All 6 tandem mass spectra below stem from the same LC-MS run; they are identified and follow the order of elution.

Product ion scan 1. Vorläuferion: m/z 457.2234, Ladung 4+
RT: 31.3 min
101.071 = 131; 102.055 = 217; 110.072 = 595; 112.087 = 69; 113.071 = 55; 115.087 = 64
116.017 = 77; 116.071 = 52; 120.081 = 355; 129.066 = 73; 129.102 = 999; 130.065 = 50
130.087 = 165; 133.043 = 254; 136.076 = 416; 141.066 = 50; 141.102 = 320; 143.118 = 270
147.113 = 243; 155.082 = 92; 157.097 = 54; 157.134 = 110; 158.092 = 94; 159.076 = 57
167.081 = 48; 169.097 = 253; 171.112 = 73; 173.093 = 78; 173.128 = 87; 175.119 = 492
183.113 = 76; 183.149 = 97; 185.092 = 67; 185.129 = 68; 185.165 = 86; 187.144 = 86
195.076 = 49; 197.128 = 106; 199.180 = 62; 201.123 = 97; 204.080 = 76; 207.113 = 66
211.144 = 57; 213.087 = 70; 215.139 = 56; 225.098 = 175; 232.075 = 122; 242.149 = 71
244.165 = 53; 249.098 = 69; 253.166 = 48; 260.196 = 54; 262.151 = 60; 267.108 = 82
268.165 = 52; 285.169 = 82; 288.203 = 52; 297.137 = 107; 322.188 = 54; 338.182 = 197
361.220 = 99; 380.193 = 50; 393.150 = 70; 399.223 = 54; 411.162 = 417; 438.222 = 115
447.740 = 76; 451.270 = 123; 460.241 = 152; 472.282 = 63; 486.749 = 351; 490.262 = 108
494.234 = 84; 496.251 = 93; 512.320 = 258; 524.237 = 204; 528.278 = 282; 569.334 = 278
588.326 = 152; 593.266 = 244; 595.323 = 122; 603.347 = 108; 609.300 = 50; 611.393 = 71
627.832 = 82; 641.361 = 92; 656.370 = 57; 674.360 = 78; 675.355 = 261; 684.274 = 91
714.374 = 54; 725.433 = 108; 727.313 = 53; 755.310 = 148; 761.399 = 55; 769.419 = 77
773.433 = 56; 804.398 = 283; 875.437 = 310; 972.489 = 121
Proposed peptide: HSADIC(+57.02)AVPAESHIYR (prob. 0.99)
Fragment annotation:
175.119	y1+
338.182	y2+
451.270	y3+
588.326	y4+
675.355	y5+
804.398	y6+
875.437	y7+
438.222	y7++
972.489	y8+
486.749	y8++
225.098	b2+
411.162	b4+
684.274	b6+
755.310	b7+
158.092	y1-NH3+
393.150	b4-H2O+
268.165	int AVP
102.055	imm(E)
110.072	imm(H)
112.087	imm(R-NH3)
133.043	imm(C(cam))
136.076	imm(Y)

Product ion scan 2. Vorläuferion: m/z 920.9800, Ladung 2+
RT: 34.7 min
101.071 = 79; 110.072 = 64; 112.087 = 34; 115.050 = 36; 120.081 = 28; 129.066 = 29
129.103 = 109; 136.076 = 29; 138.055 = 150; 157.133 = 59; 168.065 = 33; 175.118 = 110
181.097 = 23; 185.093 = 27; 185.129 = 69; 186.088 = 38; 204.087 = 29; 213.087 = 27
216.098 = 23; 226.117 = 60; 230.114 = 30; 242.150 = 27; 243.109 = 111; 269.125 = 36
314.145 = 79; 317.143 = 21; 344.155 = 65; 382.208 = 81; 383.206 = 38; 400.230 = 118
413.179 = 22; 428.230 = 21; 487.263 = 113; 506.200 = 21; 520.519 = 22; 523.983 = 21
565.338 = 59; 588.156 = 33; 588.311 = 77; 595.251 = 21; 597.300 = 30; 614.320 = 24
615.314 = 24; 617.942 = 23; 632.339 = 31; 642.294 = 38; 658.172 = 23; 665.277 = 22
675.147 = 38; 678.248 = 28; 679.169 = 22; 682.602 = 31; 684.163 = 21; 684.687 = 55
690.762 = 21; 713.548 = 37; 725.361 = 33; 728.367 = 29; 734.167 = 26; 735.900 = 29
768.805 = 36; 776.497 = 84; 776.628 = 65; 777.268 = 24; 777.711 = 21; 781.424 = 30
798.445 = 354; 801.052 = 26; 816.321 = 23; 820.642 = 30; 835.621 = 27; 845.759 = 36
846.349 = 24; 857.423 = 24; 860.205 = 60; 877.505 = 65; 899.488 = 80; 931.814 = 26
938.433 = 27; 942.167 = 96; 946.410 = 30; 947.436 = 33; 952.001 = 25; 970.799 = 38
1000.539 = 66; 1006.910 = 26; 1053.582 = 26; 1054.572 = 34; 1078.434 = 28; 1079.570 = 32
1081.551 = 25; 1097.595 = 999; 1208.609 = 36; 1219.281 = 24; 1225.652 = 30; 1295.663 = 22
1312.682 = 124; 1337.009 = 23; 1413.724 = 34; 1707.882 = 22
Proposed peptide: LAGGQTSQPTTPLTSPQR at M+1 (prob. 0.90)
Fragment annotation:
175.118	y1+
400.230	y3+
487.263	y4+
588.311	y5+
798.445	y7+
899.488	y8+
1000.539	y9+
1097.595	y10+
1225.652	y11+
1312.682	y12+
1413.724	y13+
185.129	b2+
242.150	b3+
615.314	b7+
383.206	y3-NH3+
781.424	y7-NH3+
1079.570	y10-H2O+
1295.663	y12-NH3+
597.300	b7-H2O+
725.361	b8-H2O+
157.133	a2+
115.050	int GG
129.066	int AG
185.093	int SP
186.088	int GQ
216.098	int SQ
226.117	int QP
230.114	int QT
243.109	int GGQ
314.145	int AGGQ
317.143	int QTS
344.155	int GGQT
101.071	imm(Q)
112.087	imm(R-NH3)

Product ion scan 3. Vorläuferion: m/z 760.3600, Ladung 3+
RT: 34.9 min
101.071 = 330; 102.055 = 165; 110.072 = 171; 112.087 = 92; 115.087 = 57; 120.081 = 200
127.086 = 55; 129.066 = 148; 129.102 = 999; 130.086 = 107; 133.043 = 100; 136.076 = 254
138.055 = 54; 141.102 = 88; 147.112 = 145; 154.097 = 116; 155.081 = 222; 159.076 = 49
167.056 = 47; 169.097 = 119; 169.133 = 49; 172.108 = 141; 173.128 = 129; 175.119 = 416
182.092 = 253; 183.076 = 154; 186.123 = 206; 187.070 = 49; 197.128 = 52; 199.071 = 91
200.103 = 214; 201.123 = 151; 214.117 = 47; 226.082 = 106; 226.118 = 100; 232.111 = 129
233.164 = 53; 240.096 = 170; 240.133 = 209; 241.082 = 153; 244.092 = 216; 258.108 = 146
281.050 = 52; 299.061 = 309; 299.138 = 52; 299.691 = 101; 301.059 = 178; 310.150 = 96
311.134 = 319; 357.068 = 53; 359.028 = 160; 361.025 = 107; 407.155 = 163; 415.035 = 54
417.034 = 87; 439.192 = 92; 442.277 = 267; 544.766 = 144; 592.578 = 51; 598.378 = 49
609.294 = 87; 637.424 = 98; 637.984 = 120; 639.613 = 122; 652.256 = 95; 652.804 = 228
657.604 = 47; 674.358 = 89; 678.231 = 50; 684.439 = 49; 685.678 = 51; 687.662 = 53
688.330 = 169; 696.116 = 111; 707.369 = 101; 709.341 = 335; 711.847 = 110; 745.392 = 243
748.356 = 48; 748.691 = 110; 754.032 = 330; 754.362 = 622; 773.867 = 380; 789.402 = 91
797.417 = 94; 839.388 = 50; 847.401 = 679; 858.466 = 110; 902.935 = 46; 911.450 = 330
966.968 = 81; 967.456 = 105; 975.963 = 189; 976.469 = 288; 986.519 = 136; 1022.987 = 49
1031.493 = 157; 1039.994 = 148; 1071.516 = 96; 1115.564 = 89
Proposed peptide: QAQEKFELSENC(+57.02)SERPGLR at M+1 (prob. 0.85)
Fragment annotation:
175.119	y1+
442.277	y4+
598.378	y5+
299.691	y5++
544.766	y9++
609.294	y10++
709.341	y12++
773.867	y13++
847.401	y14++
911.450	y15++
975.963	y16++
1039.994	y17++
200.103	b2+
652.804	b11++
797.417	y7-NH3+
902.935	y15-NH3++
966.968	y16-H2O++
1031.493	y17-NH3++
182.092	b2-H2O+
183.076	b2-NH3+
310.150	b3-H2O+
311.134	b3-NH3+
439.192	b4-H2O+
101.071	a1+
172.108	a2+
754.032	precursor-H2O+++
754.362	precursor-NH3+++
127.086	int PG-CO
155.081	int PG
173.128	int LS-CO
201.123	int LS
226.082	int EN-H2O
240.096	int QE-H2O
244.092	int EN
258.108	int QE
102.055	imm(E)
112.087	imm(R-NH3)
120.081	imm(F)
133.043	imm(C(cam))
976.469	y16++ iso1

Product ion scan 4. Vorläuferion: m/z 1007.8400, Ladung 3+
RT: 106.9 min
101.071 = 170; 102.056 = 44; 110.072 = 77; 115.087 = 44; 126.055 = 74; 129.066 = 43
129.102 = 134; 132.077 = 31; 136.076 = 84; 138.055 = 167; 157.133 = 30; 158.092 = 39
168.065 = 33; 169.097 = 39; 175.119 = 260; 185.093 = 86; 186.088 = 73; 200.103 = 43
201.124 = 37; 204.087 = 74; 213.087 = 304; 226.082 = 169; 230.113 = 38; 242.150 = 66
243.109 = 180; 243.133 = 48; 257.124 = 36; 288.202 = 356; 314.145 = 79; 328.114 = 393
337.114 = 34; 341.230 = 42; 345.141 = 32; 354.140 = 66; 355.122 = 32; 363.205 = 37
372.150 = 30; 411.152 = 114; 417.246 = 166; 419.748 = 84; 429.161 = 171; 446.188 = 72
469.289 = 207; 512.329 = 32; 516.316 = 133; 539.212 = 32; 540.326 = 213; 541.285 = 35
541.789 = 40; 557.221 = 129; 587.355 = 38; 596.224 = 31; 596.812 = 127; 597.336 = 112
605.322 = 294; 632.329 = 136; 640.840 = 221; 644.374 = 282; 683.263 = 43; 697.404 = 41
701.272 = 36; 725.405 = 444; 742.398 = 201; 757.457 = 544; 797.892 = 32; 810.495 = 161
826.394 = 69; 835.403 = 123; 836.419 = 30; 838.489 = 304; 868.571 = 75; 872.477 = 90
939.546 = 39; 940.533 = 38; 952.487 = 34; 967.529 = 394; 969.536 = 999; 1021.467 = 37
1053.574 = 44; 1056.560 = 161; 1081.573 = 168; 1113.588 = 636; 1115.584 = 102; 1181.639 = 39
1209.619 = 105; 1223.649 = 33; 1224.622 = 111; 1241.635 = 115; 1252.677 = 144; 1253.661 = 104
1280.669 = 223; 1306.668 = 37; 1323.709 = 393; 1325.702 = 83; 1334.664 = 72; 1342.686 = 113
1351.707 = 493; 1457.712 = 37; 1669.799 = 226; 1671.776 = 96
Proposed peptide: RALQAGQLENQAAPDDTQGSPDLGAVELR at M+1 (prob. 0.90)
Fragment annotation:
175.119	y1+
288.202	y2+
417.246	y3+
516.316	y4+
587.355	y5+
644.374	y6+
757.457	y7+
872.477	y8+
969.536	y9+
1056.560	y10+
1113.588	y11+
1241.635	y12+
1342.686	y13+
1457.712	y14+
1669.799	y16+
835.403	y16++
341.230	b3+
469.289	b4+
540.326	b5+
725.405	b7+
363.205	b7++
838.489	b8+
419.748	b8++
967.529	b9+
1081.573	b10+
541.285	b10++
1209.619	b11+
605.322	b11++
1280.669	b12+
640.840	b12++
1351.707	b13+
158.092	y1-NH3+
1223.649	y12-H2O+
1224.622	y12-NH3+
826.394	y16-H2O++
596.812	b11-NH3++
632.329	b12-NH3++
1334.664	b13-NH3+
512.329	a5+
810.495	a8+
1053.574	a10+
1181.639	a11+
1252.677	a12+
1323.709	a13+
129.066	int AG
169.097	int AP
185.093	int SP
186.088	int GQ
200.103	int QA
213.087	int PD
230.113	int TQ
242.150	int LQ
243.109	int NQ
243.133	int LE
257.124	int QAG
314.145	int NQA
328.114	int PDD
345.141	int DTQ
354.140	int ENQ-H2O
372.150	int ENQ
429.161	int PDDT
557.221	int PDDTQ
101.071	imm(Q)
102.056	imm(E)
541.789	b10++ iso1

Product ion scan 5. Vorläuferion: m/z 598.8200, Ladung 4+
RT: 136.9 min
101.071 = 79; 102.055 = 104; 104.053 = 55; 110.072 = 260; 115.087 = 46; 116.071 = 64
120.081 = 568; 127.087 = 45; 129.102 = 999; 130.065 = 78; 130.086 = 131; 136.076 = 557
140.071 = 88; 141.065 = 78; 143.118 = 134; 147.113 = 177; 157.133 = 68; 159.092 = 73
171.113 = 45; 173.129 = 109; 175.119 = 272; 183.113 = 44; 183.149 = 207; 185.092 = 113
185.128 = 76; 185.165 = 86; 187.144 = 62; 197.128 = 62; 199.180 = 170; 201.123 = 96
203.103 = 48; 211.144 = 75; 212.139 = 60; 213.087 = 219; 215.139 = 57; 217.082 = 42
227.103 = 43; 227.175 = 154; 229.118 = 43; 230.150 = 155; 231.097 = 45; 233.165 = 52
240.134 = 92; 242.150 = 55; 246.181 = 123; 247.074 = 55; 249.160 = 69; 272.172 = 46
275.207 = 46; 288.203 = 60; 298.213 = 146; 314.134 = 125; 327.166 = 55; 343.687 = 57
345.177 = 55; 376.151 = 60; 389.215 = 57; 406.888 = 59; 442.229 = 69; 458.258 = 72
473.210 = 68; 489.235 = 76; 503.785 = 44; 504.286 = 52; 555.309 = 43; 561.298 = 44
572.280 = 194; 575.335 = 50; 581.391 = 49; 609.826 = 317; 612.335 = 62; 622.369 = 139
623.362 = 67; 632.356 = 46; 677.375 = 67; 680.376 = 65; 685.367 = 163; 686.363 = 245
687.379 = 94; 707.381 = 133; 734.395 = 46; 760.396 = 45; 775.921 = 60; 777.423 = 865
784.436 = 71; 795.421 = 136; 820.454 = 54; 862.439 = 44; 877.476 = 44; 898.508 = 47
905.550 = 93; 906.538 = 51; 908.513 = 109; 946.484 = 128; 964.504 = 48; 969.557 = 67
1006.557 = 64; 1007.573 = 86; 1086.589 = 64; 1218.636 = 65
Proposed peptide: ETYLSEKIPIPDTKPGTFSLR (prob. 0.90)
Fragment annotation:
175.119	y1+
288.203	y2+
623.362	y5+
680.376	y6+
777.423	y7+
389.215	y7++
1006.557	y9+
503.785	y9++
561.298	y10++
1218.636	y11+
609.826	y11++
406.888	y11+++
231.097	b2+
964.504	b8+
504.286	y4-H2O+
760.396	y7-NH3+
213.087	b2-H2O+
376.151	b3-H2O+
489.235	b4-H2O+
946.484	b8-H2O+
102.055	a1+
203.103	a2+
314.134	int PDT
327.166	int SEK-H2O
345.177	int SEK
442.229	int PDTK
458.258	int LSEK
120.081	imm(F)
136.076	imm(Y)

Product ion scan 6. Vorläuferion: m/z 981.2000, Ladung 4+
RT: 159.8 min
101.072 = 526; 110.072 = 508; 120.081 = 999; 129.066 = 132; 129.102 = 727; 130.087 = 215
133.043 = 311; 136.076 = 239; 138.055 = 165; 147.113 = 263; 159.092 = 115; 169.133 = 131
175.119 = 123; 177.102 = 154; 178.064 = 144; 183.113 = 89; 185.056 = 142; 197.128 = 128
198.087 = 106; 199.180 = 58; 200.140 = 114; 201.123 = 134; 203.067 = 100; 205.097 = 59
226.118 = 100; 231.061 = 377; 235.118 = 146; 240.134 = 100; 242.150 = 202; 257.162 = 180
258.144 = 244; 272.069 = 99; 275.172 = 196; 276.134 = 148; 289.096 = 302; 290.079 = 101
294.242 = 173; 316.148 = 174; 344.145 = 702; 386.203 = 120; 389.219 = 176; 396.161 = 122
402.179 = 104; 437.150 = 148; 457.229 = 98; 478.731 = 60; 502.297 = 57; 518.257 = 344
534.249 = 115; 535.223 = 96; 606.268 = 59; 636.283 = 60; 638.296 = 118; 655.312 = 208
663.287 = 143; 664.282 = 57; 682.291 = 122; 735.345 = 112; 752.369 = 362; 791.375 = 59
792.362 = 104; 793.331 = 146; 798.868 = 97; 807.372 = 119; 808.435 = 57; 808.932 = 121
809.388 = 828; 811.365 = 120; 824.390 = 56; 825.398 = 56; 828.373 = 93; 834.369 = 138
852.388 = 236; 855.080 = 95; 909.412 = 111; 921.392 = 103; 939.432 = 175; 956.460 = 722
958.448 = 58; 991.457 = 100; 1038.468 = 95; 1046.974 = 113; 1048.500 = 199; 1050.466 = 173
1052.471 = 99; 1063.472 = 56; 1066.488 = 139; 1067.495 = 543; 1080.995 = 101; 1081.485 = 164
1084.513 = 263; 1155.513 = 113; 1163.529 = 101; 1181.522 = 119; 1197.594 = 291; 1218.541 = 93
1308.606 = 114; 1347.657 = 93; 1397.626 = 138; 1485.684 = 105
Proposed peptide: DDILNGSHPVSFDKAC(+57.02)EFAGFQC(+57.02)QIQFGPHNEQK at M+1 (prob. 0.90)
Fragment annotation:
147.113	y1+
275.172	y2+
518.257	y4+
655.312	y5+
752.369	y6+
809.388	y7+
956.460	y8+
478.731	y8++
1084.513	y9+
1197.594	y10+
1485.684	y12+
807.372	y13++
909.412	y15++
991.457	y25+++
1155.513	y30+++
231.061	b2+
344.145	b3+
457.229	b4+
852.388	b8+
1048.500	b10+
1397.626	b13+
1052.471	b19++
1080.995	b20++
1218.541	b22++
129.102	y1-H2O+
130.087	y1-NH3+
257.162	y2-H2O+
258.144	y2-NH3+
386.203	y3-H2O+
638.296	y5-NH3+
735.345	y6-NH3+
791.375	y7-H2O+
792.362	y7-NH3+
939.432	y8-NH3+
1066.488	y9-H2O+
1067.495	y9-NH3+
534.249	y9-NH3++
798.868	y13-NH3++
834.369	b8-H2O+
203.067	a2+
316.148	a3+
824.390	a8+
129.066	int AG
169.133	int PV-CO
177.102	int GF-CO
197.128	int PV
200.140	int KA
205.097	int GF
235.118	int HP
242.150	int QI
272.069	int C(+57.02)E-H2O
276.134	int FQ
289.096	int QC(+57.02)
290.079	int C(+57.02)E
389.219	int IQF
396.161	int NGSH
402.179	int C(+57.02)QI
437.150	int C(+57.02)EF
101.072	imm(Q)
110.072	imm(H)
120.081	imm(F)
133.043	imm(C(cam))
825.398	a8+ iso1

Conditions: The origin of the sample is Homo sapiens. Conditions of this sample: material: peripheral blood mononuclear cells; treatment: inflammatory stimulation plus dexamethasone; extract: cytoplasmic proteins. The proteins were cleaved with trypsin. How were the ions fragmented? By HCD.